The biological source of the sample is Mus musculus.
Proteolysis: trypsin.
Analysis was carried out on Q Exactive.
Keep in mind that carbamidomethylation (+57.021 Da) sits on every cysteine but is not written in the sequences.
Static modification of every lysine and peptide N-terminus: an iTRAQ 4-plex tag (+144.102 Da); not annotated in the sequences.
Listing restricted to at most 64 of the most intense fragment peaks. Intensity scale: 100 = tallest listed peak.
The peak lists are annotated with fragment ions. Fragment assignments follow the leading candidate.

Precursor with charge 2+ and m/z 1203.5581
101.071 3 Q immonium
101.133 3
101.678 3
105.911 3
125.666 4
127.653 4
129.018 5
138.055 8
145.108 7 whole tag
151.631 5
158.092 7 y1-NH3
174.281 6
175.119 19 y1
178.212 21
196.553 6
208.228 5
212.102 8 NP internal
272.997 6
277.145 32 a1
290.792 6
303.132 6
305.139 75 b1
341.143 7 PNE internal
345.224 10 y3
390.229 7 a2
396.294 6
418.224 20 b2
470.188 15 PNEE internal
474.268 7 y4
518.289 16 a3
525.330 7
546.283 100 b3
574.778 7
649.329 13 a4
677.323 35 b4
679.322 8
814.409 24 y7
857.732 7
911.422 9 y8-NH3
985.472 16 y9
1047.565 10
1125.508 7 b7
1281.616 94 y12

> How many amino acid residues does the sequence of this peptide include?
It has 19 residues.

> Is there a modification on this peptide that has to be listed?
No.

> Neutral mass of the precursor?
The m/z less the proton mass (1.00728), all multiplied by 2, is 2405.102 Da.

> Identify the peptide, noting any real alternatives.
CIQMWFDPAQGNPNEEVAR
Reliability: confident

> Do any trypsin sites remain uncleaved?
Zero.

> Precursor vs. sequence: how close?
Using the theoretical m/z of 1203.5580, one obtains an error of +0.1 ppm.

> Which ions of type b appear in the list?
b1, b2, b3, b4 and b7.

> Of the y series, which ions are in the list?
y1, y3, y4, y7, y9 and y12.